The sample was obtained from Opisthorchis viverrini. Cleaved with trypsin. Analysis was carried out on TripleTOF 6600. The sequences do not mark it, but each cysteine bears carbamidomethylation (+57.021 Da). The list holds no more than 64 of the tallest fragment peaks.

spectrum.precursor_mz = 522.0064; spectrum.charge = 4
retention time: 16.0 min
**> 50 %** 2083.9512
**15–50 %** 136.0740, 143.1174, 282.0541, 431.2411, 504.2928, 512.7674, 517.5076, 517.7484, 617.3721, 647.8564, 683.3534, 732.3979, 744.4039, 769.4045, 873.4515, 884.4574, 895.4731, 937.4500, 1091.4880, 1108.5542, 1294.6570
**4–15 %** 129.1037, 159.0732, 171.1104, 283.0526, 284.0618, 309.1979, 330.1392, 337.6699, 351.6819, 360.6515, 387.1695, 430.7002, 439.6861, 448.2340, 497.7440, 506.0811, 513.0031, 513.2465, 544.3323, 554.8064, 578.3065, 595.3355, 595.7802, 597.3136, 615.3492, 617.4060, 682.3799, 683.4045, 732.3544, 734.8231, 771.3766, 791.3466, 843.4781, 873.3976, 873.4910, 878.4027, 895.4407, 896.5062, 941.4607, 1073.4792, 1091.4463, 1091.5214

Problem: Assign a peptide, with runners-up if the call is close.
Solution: GTHGEHTASVGGVYDLSNKR
How sure: 99%
Could also be: nothing close

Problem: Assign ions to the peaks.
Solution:
| m/z | ion |
|---|---|
| 504.2928 | y4 |
| 617.3721 | y5 +L |
| 309.1979 | y5^2 |
| 732.3979 | y6 +D |
| 895.4731 | y7 +Y |
| 448.2340 | y7^2 |
| 1108.5542 | y10 +GGV |
| 554.8064 | y10^2 |
| 1294.6570 | y12 +SV |
| 647.8564 | y12^2 |
| 683.3534 | y13^2 +A |
| 578.3065 | y16^3 +EHT |
| 895.4407 | y17^2 +G |
| 597.3136 | y17^3 |
| 159.0732 | b2 +GT |
| 360.6515 | b7^2 |
| 791.3466 | b8 +A |
| 878.4027 | b9 +S |
| 439.6861 | b9^2 |
| 517.7484 | b11^2 +VG |
| 1091.4880 | b12 +G |
| 595.7802 | b13^2 +V |
| 734.8231 | b15^2 +YD |
| 1091.5214 | y10-NH3 |
| 595.3355 | y11-H2O^2 |
| 387.1695 | b8-H2O^2 |
| 430.7002 | b9-H2O^2 |
| 1073.4792 | b12-H2O |
| 517.5076 | precursor-H2O^4 |
| 136.0740 | imm(Y) |

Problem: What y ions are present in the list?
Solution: y4, y5, y6, y7, y10, y12, y13, y16 and y17.

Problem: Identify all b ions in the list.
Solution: b2, b7, b8, b9, b11, b12, b13 and b15.

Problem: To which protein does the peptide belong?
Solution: ATP:guanido phosphotransferase, catalytic domain protein (X801_02383, A0A1S8X4R7), residues 308 to 327; it is shared, with other genes numbering 1.